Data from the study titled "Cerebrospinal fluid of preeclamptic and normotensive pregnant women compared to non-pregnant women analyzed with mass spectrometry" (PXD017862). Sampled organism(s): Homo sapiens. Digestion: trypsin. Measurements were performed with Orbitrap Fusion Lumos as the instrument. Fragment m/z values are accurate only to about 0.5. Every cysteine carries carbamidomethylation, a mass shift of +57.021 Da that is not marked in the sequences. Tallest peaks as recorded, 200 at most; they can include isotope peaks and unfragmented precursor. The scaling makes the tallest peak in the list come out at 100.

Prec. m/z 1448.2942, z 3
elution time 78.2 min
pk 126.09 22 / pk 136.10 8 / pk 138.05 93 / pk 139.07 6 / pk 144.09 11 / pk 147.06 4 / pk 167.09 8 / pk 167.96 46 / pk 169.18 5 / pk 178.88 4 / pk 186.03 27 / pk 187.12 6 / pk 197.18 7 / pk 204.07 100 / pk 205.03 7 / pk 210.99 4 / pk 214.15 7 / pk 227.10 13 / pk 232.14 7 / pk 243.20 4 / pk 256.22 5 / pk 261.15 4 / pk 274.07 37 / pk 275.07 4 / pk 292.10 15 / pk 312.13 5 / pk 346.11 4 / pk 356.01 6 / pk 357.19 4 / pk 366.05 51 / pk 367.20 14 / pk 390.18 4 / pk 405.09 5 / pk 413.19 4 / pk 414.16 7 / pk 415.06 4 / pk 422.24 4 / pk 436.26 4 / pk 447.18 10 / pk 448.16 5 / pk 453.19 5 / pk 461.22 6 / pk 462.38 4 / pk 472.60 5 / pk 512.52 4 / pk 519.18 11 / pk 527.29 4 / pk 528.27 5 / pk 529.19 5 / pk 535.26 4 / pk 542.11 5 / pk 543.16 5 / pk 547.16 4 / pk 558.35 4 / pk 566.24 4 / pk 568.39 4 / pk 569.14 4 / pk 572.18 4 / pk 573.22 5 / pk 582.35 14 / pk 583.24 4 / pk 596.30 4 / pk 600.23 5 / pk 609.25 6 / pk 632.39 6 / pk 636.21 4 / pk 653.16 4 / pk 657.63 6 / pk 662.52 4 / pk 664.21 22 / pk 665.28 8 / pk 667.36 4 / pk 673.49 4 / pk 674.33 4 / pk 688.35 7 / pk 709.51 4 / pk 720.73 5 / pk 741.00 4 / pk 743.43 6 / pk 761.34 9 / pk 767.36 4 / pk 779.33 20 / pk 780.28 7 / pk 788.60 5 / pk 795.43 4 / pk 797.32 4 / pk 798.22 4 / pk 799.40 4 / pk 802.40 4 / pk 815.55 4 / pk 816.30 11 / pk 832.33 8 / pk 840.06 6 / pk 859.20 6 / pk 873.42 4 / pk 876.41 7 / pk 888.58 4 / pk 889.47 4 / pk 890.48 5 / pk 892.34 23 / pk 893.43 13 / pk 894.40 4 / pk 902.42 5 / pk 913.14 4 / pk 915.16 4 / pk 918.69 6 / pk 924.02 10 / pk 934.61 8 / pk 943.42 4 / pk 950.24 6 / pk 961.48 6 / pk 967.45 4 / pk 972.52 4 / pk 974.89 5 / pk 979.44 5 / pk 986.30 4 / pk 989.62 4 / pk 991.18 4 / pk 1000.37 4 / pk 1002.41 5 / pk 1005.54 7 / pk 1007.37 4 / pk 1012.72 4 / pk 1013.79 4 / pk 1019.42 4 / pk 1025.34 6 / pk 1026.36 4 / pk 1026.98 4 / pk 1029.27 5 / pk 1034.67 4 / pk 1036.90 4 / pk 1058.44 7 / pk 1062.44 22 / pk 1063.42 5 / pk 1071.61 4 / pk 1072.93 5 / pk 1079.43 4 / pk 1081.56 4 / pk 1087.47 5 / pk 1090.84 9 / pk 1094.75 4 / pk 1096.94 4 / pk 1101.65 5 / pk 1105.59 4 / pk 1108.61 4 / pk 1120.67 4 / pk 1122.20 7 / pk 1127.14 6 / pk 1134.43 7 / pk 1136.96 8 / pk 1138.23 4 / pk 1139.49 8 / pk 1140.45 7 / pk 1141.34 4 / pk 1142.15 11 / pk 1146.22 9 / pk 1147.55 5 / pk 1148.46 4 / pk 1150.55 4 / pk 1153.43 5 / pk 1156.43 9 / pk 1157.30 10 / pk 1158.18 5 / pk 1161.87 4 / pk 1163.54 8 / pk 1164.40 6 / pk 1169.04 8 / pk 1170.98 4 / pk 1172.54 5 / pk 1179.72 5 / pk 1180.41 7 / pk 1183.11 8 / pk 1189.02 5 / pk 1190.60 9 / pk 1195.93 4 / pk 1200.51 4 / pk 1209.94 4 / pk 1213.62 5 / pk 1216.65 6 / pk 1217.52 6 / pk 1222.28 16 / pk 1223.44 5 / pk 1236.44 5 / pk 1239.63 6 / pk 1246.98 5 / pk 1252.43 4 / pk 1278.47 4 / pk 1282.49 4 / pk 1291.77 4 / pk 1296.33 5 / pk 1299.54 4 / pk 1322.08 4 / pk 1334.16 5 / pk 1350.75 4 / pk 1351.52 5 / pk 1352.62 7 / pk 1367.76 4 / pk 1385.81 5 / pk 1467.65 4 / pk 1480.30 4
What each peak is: y2 +GR 232.14 | y3 +N 346.11 | y4 +T 447.18 | y6 +GC 664.21 | y7 +D 779.33 | y8 +L 892.34 | y10 +GI 1062.44 | y12 +EC 1351.52 | y20++ 1156.43 | b4 461.22 | b7 +PEE 816.30 | b10 +PPE 1139.49 | y7-H2O 761.34 | imm. Y 136.10 | y6 M+1 665.28 | y7 M+1 780.28 | y8 M+1 893.43 | y10 M+1 1063.42 | b10 M+1 1140.45
Rank 1: SFPEPEEPPEGGSYAGSLAEPYEELEAEECGILDGCTNGR
Certainty: 90%
Monoisotopic mass: 4341.8478 Da
Mass error: +3.0 ppm
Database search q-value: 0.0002
Source protein: Latent-transforming growth factor beta-binding protein 4 (LTBP4, Q8N2S1)
Organism: Homo sapiens
Precursor neutral mass: 4341.861 Da
Residues the ladder does not order: S1-E4, P5-E7, P8-E10, G11-E20, P21-E28, E29-C30, G31-I32, G35-C36, G39-R40